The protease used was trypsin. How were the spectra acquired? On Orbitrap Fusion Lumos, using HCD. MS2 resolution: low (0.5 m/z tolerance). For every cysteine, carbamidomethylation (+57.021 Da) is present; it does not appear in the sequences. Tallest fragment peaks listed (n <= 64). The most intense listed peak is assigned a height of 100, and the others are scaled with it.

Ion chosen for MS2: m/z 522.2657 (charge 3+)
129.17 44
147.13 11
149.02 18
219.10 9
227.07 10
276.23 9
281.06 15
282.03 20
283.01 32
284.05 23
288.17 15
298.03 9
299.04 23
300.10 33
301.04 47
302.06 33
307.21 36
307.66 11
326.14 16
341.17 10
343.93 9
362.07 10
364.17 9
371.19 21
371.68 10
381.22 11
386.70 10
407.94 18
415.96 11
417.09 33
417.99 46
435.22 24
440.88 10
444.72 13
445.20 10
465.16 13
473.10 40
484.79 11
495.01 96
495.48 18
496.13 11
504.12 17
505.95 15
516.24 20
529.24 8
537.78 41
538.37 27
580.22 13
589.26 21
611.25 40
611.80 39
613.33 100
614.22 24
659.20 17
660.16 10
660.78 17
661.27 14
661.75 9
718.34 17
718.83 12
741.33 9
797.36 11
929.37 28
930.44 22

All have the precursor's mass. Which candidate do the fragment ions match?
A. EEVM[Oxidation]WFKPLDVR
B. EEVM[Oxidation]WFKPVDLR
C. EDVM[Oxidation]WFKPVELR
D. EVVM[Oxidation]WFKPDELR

C

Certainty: almost certain
Annotated peaks:
y_5	613.33
y_8^2+	537.78
y_9^2+	611.25
b_4-H2O	473.10
y_5^2+	307.21
y_3	417.09
y_5 isotope	614.22
y_6^2+	371.19
y_4	516.24
y_11^2+	718.34
y_10^2+	660.78
b_5-H2O	659.20
b_3-H2O	326.14
y_2	288.17
y_7^2+	444.72
b_2-H2O	227.07
y_6	741.33
b_3	343.93